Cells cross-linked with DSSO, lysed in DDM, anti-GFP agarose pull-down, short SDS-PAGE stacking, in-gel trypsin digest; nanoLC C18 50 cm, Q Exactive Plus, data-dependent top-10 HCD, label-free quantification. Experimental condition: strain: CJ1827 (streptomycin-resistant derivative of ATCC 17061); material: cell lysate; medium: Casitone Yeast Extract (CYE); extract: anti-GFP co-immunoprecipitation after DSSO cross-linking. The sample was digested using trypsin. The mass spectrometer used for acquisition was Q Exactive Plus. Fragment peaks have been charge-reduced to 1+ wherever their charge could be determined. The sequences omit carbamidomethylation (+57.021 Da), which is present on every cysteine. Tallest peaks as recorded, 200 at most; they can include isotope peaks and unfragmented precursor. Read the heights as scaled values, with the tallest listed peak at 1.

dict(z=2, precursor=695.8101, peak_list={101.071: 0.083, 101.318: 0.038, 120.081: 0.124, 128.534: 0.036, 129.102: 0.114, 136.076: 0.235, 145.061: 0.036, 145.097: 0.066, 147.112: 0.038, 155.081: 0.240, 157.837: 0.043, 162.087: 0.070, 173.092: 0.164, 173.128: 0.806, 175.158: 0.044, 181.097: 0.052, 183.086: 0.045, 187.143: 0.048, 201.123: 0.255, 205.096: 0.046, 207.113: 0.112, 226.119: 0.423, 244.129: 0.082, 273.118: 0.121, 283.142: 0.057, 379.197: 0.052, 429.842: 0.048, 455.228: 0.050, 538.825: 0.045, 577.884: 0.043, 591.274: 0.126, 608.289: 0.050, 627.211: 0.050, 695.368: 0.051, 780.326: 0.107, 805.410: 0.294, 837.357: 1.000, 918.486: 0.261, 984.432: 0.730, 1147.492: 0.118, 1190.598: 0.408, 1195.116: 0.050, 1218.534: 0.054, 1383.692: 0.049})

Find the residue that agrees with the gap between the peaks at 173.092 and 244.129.
The two peaks differ by 71.037; this matches alanine (A), residue mass 71.037.

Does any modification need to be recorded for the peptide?
Nope.

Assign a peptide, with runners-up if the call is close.
ATAYFGGDSSDATK (99%)

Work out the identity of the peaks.
120.081 -> F immonium, 129.102 -> y1-H2O+, 136.076 -> Y immonium, 145.097 -> a2+, 147.112 -> y1+, 155.081 -> b2-H2O+, 173.092 -> b2+, 205.096 -> FG internal, 226.119 -> b3-H2O+, 244.129 -> b3+, 608.289 -> y6+, 837.357 -> y9+, 984.432 -> y10+, 1147.492 -> y11+, 1218.534 -> y12+

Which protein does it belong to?
Glutamine cyclotransferase (BKM63_22030, A0A1J7CDB0), residues 96 to 109.

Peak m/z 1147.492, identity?
Identity of m/z 1147.492: y11+ - the last 11 residues (YFGGDSSDATK), charge 1+.

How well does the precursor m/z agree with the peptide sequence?
The calculated m/z equals 695.8097; accordingly, the error equals +0.6 ppm.